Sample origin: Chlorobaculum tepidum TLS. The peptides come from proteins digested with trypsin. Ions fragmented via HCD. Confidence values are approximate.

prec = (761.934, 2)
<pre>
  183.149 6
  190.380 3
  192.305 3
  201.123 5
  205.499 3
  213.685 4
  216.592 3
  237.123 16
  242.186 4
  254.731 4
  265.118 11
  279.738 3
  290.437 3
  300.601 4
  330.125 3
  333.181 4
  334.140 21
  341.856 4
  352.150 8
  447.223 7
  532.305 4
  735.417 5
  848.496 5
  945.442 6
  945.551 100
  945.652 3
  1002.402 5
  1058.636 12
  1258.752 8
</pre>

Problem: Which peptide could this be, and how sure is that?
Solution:
1. TYSLLPIIQAFTR, probability 99%

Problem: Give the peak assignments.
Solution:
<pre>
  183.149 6 [none]
  190.380 3 [none]
  192.305 3 [none]
  201.123 5 [int SL]
  205.499 3 [none]
  213.685 4 [none]
  216.592 3 [none]
  237.123 16 [a2+]
  242.186 4 [none]
  254.731 4 [none]
  265.118 11 [b2+]
  279.738 3 [none]
  290.437 3 [none]
  300.601 4 [none]
  330.125 3 [none]
  333.181 4 [none]
  334.140 21 [b3-H2O+]
  341.856 4 [none]
  352.150 8 [b3+]
  447.223 7 [b4-H2O+]
  532.305 4 [none]
  735.417 5 [y6+]
  848.496 5 [y7+]
  945.442 6 [none]
  945.551 100 [y8+]
  945.652 3 [none]
  1002.402 5 [none]
  1058.636 12 [y9+]
  1258.752 8 [y11+]
</pre>

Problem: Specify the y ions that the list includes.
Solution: y6, y7, y8, y9 and y11.

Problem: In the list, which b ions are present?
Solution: b2 and b3.

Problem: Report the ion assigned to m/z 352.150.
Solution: m/z 352.150 = b3+; the first 3 residues (TYS), charge 1+.

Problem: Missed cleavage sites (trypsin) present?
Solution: Zero missed sites.